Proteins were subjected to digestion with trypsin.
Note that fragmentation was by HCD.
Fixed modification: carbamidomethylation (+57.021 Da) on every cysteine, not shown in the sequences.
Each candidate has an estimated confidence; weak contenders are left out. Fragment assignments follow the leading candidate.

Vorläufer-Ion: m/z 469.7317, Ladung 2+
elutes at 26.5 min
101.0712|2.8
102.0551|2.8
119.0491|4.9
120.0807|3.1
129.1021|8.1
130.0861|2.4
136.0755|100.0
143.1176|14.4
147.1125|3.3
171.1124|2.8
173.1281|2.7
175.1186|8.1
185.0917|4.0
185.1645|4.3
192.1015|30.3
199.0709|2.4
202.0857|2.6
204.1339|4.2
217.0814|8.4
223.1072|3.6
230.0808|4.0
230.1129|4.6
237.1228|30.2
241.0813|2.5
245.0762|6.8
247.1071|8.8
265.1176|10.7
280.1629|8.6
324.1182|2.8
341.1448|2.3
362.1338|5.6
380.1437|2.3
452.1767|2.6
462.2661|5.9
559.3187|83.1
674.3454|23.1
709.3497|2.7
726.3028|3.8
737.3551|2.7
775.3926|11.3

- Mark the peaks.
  [(136.0755, "imm Y"), (559.3187, "y5"), (237.1228, "a2"), (674.3454, "y6"), (775.3926, "y7"), (265.1176, "b2"), (247.1071, "b2-H2O"), (280.1629, "y5 2+"), (217.0814, "int. TD"), (175.1186, "y1"), (462.2661, "y4"), (362.1338, "b3-H2O"), (185.0917, "int. PS"), (199.0709, "int. TD-H2O"), (380.1437, "b3")]

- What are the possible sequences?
  - YTDPSSLR	very strong

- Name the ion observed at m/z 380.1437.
  The identity of the m/z 380.1437 peak is b3: the first 3 residues (YTD), charge 1+.